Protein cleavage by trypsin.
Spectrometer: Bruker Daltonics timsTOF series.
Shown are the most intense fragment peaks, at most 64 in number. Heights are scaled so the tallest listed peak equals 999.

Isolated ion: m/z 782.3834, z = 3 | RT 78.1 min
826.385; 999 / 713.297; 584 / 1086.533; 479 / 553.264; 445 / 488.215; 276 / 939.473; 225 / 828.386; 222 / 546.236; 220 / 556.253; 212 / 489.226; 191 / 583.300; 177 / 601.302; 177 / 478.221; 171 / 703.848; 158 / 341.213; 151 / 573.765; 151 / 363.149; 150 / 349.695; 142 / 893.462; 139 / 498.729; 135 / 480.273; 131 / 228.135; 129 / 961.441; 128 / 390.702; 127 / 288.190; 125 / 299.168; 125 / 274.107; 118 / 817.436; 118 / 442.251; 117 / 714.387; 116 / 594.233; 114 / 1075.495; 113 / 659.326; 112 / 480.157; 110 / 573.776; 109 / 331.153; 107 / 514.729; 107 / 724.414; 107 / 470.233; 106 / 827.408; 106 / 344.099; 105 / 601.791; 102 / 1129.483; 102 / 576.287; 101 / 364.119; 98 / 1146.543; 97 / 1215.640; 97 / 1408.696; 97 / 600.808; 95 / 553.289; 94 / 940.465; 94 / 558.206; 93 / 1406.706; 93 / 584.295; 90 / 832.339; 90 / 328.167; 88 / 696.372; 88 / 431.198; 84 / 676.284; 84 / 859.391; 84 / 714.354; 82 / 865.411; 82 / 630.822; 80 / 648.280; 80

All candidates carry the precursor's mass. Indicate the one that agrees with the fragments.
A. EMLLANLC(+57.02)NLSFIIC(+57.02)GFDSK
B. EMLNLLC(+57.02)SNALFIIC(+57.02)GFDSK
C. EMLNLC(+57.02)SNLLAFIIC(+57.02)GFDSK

Answer: B
Matches among the b and y ions: 7 for A, 13 for B and 10 for C.

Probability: 0.99
Explained peaks:
| m/z | ion |
|---|---|
| 826.385 | y7 |
| 713.297 | y6 |
| 1086.533 | y9 |
| 553.264 | y5 |
| 488.215 | b4 |
| 939.473 | y8 |
| 583.300 | b5-18 |
| 601.302 | b5 |
| 478.221 | y4-18 |
| 228.135 | int. LN |
| 961.441 | b8 |
| 714.387 | b6 |
| 1075.495 | b9 |
| 480.157 | int. C(+57.02)GFD |
| 470.233 | y8^2+ |
| 1129.483 | b10-17 |
| 1146.543 | b10 |
| 1406.706 | b12 |
| 696.372 | b6-18 |